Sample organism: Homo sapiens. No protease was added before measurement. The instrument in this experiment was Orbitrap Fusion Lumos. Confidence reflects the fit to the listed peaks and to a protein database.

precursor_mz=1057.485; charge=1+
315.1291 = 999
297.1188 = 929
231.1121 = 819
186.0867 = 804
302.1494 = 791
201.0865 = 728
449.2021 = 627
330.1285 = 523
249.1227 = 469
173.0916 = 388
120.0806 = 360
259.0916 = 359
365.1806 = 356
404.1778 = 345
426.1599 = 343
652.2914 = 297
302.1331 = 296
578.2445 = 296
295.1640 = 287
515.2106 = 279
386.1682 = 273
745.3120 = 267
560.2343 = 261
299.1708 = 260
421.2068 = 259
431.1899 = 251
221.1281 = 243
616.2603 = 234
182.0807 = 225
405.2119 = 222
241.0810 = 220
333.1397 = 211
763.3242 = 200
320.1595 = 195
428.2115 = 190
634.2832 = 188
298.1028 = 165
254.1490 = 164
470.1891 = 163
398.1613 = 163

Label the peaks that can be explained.
ion	m/z
y1 +Y	182.08
y2 +L	295.16
b2 +FT	249.12
b3 +A	320.16
b4 +E	449.20
b5 +E	578.24
b7 +GQ	763.32
y3-H2O	405.21
b4-H2O	431.19
b5-H2O	560.23
b7-H2O	745.31
a2	221.13
a4	421.21
EGQ-H2O internal	297.12
GQL internal	299.17
TAE internal	302.13
EGQ internal	315.13
AEE internal	330.13
EGQL internal	428.21
immonium F	120.08

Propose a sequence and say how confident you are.
FTAEEGQLY (confidence 0.99)

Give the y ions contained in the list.
y1 and y2.

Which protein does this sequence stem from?
Androgen receptor (AR, P10275), residues 439 to 447.

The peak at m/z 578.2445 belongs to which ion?
For m/z 578.2445, the assignment is b5: the first 5 residues (FTAEE), charge 1+.

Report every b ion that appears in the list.
b2, b3, b4, b5 and b7.